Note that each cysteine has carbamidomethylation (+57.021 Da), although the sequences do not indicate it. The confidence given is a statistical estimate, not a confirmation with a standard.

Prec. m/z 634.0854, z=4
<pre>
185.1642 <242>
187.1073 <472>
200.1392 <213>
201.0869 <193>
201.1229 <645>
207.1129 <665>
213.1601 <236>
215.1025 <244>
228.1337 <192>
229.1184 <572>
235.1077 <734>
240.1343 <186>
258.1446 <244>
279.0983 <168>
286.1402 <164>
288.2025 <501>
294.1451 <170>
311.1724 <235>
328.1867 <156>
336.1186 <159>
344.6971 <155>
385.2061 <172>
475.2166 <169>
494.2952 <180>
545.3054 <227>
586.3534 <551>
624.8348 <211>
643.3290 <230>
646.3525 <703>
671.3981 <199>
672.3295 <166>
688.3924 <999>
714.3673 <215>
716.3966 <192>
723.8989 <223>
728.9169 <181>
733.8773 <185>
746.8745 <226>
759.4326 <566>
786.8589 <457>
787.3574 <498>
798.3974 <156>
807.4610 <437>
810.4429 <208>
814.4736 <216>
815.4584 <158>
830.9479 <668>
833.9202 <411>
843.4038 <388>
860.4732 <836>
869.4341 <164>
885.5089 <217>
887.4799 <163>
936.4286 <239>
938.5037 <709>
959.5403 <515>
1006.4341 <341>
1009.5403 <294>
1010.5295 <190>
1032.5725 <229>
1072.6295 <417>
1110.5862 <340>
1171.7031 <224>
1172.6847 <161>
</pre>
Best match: VEVSIDAAEYDGIVLVTAPGHHLK - 99%
Monoisotopic mass: 2532.3224 Da
Precursor mass error: -3.9 ppm
Bond coverage: 13 of 23
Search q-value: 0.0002
Protein: Cytosol aminopeptidase domain-containing protein (PSYICH_LOCUS10985, A0A9P0D4G5)
Location: 83-106
Species: Psylliodes chrysocephalus
Measured neutral mass: 2532.312 Da
Order not fixed by the main ion series: V1-E2, S4-D6, A8-E9, G12-I13, P19-K24
What each peak is: 688.3924 is y6, 344.6971 is y6++, 759.4326 is y7, 860.4732 is y8, 959.5403 is y9, 1072.6295 is y10, 1171.7031 is y11, 586.3534 is y11++, 671.3981 is y13++, 728.9169 is y14++, 810.4429 is y15++, 229.1184 is b2, 328.1867 is b3, 643.3290 is b6, 714.3673 is b7, 201.1229 is a2, 286.1402 is int(DGI), 336.1186 is int(YDG), 385.2061 is int(DGIV)

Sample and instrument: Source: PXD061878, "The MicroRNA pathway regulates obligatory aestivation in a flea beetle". In terms of species, the sample is from Psylliodes chrysocephalus. Experimental condition: material: whole body, adult females (pool of 4). The proteins were cleaved with trypsin. Tandem mass spectra were obtained on Q Exactive by means of HCD fragmentation.